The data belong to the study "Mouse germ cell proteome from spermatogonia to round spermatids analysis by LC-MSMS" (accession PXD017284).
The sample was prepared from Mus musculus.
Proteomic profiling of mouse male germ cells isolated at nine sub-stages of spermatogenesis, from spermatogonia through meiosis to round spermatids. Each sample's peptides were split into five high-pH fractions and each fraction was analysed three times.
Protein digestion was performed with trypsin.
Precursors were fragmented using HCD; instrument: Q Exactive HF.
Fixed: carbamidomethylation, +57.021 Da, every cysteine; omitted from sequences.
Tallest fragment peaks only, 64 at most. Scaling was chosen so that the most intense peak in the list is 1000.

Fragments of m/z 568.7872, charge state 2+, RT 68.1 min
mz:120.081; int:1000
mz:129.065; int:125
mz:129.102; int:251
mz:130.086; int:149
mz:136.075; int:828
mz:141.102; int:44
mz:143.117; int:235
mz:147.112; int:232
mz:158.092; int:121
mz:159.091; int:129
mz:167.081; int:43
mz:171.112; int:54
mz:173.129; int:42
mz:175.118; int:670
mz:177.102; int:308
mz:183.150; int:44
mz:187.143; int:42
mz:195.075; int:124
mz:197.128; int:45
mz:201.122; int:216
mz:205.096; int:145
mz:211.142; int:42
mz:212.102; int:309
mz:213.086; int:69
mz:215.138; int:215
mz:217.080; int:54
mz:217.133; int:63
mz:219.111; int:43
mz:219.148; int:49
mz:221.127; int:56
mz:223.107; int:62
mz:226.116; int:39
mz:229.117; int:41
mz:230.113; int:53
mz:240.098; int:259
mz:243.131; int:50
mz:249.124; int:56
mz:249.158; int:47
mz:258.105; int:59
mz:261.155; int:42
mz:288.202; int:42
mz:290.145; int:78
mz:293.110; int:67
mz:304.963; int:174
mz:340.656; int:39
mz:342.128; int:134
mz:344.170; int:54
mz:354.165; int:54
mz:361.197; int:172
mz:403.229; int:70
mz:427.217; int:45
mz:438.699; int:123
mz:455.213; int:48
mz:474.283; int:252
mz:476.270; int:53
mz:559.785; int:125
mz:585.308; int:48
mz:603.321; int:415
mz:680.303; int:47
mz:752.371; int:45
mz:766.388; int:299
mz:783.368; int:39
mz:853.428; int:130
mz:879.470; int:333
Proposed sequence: QELYELWR
Estimated probability: 99%
Other contenders: nothing close
Monoisotopic mass: 1135.5662 Da
Precursor error: -5.6 ppm
Bonds covered: 6 of 7
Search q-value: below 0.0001
Residues whose order the peaks leave open: Q1-E2
Matched peaks: Y immonium (136.075), y1-NH3 (158.092), W immonium (159.091), y1 (175.118), int(EL-CO) (215.138), a2 (230.113), b2-H2O (240.098), int(EL) (243.131), b2 (258.105), int(YE) (293.110), y2-NH3 (344.170), b3-NH3 (354.165), y2 (361.197), y3 (474.283), precursor-H2O(2+) (559.785), y4-H2O (585.308), y4 (603.321), y5 (766.388), y6 (879.470)